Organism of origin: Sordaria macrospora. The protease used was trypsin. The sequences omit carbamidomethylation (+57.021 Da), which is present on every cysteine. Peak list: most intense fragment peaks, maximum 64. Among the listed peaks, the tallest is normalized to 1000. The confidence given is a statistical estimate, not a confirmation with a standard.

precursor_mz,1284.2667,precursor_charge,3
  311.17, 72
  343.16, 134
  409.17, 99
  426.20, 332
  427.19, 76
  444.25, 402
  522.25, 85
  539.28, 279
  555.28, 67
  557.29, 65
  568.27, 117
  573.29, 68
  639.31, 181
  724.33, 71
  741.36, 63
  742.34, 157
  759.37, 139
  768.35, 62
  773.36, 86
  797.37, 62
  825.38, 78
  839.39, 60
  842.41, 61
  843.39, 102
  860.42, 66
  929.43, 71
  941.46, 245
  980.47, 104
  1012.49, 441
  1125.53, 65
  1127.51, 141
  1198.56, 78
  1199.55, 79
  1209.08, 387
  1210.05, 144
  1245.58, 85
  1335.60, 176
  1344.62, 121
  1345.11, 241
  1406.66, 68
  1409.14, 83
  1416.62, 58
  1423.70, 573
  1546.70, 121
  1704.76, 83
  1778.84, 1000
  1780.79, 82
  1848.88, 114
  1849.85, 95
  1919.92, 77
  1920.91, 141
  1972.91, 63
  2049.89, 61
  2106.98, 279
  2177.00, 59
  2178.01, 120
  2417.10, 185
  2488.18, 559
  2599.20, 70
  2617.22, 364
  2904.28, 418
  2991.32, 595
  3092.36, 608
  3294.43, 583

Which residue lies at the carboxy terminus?
Glutamate, i.e. E.

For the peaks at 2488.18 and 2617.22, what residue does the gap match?
Taking the difference yields 129.04, in agreement with glutamate (E), residue mass 129.04.

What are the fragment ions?
311.17 APAA internal, 343.16 b(3)+, 426.20 b(4)-H2O+, 427.19 b(4)-NH3+, 444.25 y(4)+, 539.28 b(5)-H2O+, 555.28 y(5)-H2O+, 557.29 b(5)+, 573.29 y(5)+, 741.36 b(6)-H2O+, 742.34 b(6)-NH3+, 759.37 b(6)+, 768.35 y(15)-NH3++, 773.36 y(7)+, 842.41 b(7)-H2O+, 843.39 b(7)-NH3+, 860.42 b(7)+, 929.43 b(8)-H2O+, 941.46 y(9)+, 1012.49 y(10)+, 1127.51 y(11)+, 1198.56 y(12)+, 1209.08 y(25)++, 1344.62 y(28)++, 1345.11 y(28)++ isotope, 1406.66 y(14)-NH3+, 1409.14 y(29)++, 1416.62 b(13)-H2O+, 1423.70 y(14)+, 1546.70 y(32)++, 1778.84 y(17)+, 1849.85 y(18)+, 1920.91 y(19)+, 2106.98 y(21)+, 2178.01 y(22)+, 2417.10 y(25)+, 2488.18 y(26)+, 2599.20 y(27)-H2O+, 2617.22 y(27)+, 2904.28 y(30)+, 2991.32 y(31)+, 3092.36 y(32)+, 3294.43 y(33)+

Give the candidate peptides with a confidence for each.
1) DNLTLW(ox)TSSEAEAPAAAGEAAPEEPKADAPAAEEPKAE [0.90]

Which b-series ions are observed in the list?
b3, b5, b6 and b7.